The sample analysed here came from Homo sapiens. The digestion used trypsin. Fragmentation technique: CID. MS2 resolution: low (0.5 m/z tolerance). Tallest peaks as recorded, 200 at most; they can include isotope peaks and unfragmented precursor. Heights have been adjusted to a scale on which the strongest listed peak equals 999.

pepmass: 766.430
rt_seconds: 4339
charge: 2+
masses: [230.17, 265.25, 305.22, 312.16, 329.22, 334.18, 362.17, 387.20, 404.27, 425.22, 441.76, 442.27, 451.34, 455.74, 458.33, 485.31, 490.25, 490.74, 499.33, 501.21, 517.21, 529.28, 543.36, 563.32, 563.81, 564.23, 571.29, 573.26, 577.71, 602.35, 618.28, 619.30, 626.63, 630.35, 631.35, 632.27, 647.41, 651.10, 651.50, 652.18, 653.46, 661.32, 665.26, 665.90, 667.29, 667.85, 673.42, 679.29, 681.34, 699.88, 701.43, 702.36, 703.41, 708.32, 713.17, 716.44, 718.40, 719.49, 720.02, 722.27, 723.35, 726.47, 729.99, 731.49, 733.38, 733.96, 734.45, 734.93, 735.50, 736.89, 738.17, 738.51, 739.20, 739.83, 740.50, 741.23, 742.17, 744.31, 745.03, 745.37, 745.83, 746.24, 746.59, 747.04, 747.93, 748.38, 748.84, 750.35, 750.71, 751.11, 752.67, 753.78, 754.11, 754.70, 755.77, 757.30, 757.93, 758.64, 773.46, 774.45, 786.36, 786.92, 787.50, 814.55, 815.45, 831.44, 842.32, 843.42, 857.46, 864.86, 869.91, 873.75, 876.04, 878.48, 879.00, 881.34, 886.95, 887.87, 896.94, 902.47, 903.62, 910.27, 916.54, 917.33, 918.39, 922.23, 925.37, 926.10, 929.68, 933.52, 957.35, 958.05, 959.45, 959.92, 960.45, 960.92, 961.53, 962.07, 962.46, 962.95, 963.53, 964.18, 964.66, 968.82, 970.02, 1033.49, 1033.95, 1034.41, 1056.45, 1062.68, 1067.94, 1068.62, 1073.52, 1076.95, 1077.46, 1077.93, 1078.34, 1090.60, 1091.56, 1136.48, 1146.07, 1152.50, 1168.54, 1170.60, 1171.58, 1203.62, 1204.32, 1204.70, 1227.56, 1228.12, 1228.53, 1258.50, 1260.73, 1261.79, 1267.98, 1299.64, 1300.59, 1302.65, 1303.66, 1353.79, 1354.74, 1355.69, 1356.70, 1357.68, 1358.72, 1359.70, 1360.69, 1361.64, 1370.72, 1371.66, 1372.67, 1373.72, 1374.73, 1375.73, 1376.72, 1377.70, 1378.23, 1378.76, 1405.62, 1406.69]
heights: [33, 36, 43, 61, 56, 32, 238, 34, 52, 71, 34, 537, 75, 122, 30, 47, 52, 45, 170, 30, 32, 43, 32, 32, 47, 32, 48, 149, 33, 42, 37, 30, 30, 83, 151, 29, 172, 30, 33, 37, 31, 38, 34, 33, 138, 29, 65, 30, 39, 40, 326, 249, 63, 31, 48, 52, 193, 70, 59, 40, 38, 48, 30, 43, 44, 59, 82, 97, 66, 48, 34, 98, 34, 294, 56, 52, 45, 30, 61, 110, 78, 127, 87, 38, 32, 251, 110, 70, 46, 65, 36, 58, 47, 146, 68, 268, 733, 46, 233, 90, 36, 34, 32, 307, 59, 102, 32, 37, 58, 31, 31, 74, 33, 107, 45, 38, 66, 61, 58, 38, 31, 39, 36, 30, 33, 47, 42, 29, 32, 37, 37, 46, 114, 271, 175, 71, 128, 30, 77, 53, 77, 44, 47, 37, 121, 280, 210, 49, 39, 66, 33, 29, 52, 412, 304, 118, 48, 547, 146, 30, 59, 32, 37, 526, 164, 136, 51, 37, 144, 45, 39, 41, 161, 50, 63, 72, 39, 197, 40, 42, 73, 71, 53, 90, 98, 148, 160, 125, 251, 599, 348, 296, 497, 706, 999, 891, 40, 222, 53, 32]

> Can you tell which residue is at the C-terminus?
It is arginine (R).

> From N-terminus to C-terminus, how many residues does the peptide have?
A total of 12 residues.

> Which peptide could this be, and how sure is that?
[TMTpro]-GPNGAIFELGPR
ID confidence: very high, 99%

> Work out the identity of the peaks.
y3-NH3 = 312.16, y3 = 329.22, b1 = 362.17, y4-NH3 = 425.22, y4 = 442.27, y5 = 571.29, b3 = 573.26, a4 = 602.35, b4 = 630.35, a5 = 673.42, b5 = 701.43, y6 = 718.40, y6 13C = 719.49, precursor-H2O++ = 757.30, b6 = 814.55, b6 13C = 815.45, y7 = 831.44, y8 = 902.47, y9 = 959.45, b8 = 1090.60, b8 13C = 1091.56, y11 = 1170.60, y11 13C = 1171.58, b9 = 1203.62, b10 = 1260.73, b10 13C = 1261.79, b11 = 1357.68

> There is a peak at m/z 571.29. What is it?
m/z 571.29 represents y5, namely the last 5 residues (ELGPR), charge 1+.

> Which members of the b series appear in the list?
b1, b3, b4, b5, b6, b8, b9, b10 and b11.

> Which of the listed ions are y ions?
y3, y4, y5, y6, y7, y8, y9 and y11.

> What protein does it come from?
Protoporphyrinogen oxidase (PPOX, P50336), residues 48 to 59.